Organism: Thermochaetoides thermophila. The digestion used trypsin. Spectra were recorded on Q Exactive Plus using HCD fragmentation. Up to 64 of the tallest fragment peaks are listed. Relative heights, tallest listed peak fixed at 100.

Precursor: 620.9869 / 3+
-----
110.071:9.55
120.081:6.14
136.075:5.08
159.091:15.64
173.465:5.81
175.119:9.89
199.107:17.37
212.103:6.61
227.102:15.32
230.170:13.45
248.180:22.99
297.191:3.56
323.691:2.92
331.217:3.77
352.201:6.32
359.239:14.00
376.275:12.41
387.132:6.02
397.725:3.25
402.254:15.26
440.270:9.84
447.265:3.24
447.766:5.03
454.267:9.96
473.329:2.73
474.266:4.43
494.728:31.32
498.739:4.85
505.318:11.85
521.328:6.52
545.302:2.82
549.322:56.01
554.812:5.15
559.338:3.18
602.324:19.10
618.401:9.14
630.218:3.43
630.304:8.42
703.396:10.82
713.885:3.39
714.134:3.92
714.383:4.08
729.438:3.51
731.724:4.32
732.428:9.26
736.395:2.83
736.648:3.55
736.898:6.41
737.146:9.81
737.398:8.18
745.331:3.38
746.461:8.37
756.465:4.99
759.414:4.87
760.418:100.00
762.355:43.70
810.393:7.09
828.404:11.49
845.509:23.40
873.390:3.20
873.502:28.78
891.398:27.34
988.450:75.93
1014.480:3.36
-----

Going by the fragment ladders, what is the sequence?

At charge 3+, a precursor m/z of 620.9869 gives a neutral mass of 1859.939 Da.

y series | from C-terminus | start H2O + H+ (19.018):
y1 175.119: +156.101 = R
y3 359.239: +184.120 = a gap that fits A + L/I (order open)
y4 474.266: +115.027 = D
y5 545.302: +71.036 = A
y6 602.324: +57.022 = G
y7 762.355: +160.031 = C(+57.02)
y8 891.398: +129.043 = E
y9 988.450: +97.052 = P
Remainder from the last y ion to MH+: 872.50 = residues not identified by this step

In the b series, reading runs from the N-terminus and begins at a proton (1.007):
b1 331.217: +330.210 = T with the terminal +229.16
b2 402.254: +71.037 = A
b3 549.322: +147.068 = F
b5 703.396: +154.074 = a gap that fits G + P (order open)
b6 760.418: +57.022 = G
b7 873.502: +113.084 = L/I

Combined: (+229.16)-TAF[154.074 Da]GLPEC(+57.02)GAD[184.120 Da]R. These steps give only the mass of each gap. Each L may be isoleucine.

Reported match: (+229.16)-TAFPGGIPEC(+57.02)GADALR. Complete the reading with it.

PG weighs 154.074, for the gap of 154.074.
AL weighs 184.121, for the gap of 184.120.
Total: 1859.940 Da calculated, 1859.939 Da from the precursor.

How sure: very high
Annotation: 120.081 (F immonium) | 175.119 (y(1)) | 199.107 (int(PE-CO)) | 212.103 (int(PGG)) | 227.102 (int(PE)) | 230.170 (intact tag) | 331.217 (b(1)) | 359.239 (y(3)) | 387.132 (int(PEC(+57.02))) | 402.254 (b(2)) | 474.266 (y(4)) | 494.728 (y(9)++) | 521.328 (a(3)) | 545.302 (y(5)) | 549.322 (b(3)) | 602.324 (y(6)) | 630.218 (int(PEC(+57.02)GAD)) | 703.396 (b(5)) | 732.428 (a(6)) | 745.331 (y(7)-NH3) | 760.418 (b(6)) | 762.355 (y(7)) | 845.509 (a(7)) | 873.390 (y(8)-H2O) | 873.502 (b(7)) | 891.398 (y(8)) | 988.450 (y(9))
Probable second peptide in the scan: (+229.16)-GDGGGGPTWVQIEK(+229.16), 3+, precursor 620.34. Ions: 376.275 (y(1)) | 505.318 (y(2)) | 618.401 (y(3)) | 630.304 (b(6)) | 746.461 (y(4)) | 828.404 (b(8)) | 1014.480 (b(9))